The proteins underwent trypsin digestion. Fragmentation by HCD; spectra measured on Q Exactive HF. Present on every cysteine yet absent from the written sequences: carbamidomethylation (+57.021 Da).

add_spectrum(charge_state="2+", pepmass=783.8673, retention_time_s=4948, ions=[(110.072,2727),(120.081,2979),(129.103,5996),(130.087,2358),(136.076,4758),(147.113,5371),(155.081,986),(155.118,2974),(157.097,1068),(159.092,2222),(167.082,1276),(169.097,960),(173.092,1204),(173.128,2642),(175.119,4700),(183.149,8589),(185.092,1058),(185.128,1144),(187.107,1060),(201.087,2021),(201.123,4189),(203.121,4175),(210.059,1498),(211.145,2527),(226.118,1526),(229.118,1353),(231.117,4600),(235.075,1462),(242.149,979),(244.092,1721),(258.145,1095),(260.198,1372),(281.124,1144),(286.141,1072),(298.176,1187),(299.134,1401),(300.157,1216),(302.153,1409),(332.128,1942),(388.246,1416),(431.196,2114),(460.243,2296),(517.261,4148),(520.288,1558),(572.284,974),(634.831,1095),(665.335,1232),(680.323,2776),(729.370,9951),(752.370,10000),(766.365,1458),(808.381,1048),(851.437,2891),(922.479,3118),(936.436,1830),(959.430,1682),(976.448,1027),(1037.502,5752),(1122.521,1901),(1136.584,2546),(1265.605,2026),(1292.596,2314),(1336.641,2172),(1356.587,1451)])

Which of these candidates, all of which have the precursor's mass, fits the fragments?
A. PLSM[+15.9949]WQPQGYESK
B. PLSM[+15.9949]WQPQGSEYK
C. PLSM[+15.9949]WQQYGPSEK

Answer C: PLSM[+15.9949]WQQYGPSEK. b and y ions with a match: 7 for A, 7 for B and 10 for C.

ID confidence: 0.99
Ions assigned: y1-H2O at 129.103 | y1-NH3 at 130.087 | imm(Y) at 136.076 | y1 at 147.113 | imm(W) at 159.092 | a2 at 183.149 | b2 at 211.145 | y2-H2O at 258.145 | b3 at 298.176 | y4 at 460.243 | y5 at 517.261 | y6 at 680.323 | y7 at 808.381 | y8 at 936.436 | y9 at 1122.521 | y11-CH4SO at 1292.596 | y11 at 1356.587